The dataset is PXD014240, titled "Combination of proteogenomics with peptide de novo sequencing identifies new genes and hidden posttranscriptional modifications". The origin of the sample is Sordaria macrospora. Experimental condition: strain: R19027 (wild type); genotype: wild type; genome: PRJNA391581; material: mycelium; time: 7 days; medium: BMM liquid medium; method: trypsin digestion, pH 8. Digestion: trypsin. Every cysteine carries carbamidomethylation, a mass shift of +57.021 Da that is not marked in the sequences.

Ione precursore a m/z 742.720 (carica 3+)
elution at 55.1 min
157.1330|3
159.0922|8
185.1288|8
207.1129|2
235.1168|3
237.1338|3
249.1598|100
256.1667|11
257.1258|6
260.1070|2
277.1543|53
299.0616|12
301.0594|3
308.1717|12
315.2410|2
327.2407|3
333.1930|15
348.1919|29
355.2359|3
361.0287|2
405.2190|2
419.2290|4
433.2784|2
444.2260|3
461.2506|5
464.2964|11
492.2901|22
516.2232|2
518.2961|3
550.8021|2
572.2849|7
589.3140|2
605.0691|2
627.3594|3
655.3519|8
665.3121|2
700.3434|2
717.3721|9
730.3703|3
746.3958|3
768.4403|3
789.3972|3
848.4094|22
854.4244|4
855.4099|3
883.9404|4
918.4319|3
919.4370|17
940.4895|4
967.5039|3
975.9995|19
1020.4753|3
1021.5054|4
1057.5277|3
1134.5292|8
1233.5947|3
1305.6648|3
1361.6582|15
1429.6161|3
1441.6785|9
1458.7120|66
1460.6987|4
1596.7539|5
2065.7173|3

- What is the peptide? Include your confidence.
  - IYAIAVHPGAVNTAMQQQWK (prob. 98%)

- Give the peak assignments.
  157.1330 -> internal-AI-CO, 159.0922 -> imm. W, 185.1288 -> internal-AI, 235.1168 -> internal-HP, 237.1338 -> internal-VH, 249.1598 -> a2, 256.1667 -> internal-AIA, 257.1258 -> internal-QQ, 260.1070 -> internal-MQ, 277.1543 -> b2, 308.1717 -> internal-AVH, 333.1930 -> y2, 348.1919 -> b3, 355.2359 -> internal-AIAV, 419.2290 -> internal-YAIA, 444.2260 -> y3-NH3, 461.2506 -> y3, 516.2232 -> internal-MQQQ, 572.2849 -> y4-NH3, 589.3140 -> y4, 700.3434 -> y5-NH3, 717.3721 -> y5, 746.3958 -> b15-H2O++, 768.4403 -> b7, 789.3972 -> y14-H2O++, 848.4094 -> y6, 919.4370 -> y7, 1020.4753 -> y8, 1134.5292 -> y9, 1233.5947 -> y10, 1361.6582 -> y12, 1441.6785 -> y13-NH3, 1458.7120 -> y13

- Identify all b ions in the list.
  b2, b3 and b7.

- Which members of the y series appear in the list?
  y2, y3, y4, y5, y6, y7, y8, y9, y10, y12 and y13.

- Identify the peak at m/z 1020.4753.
  For m/z 1020.4753, the assignment is y8: the last 8 residues (TAMQQQWK), charge 1+.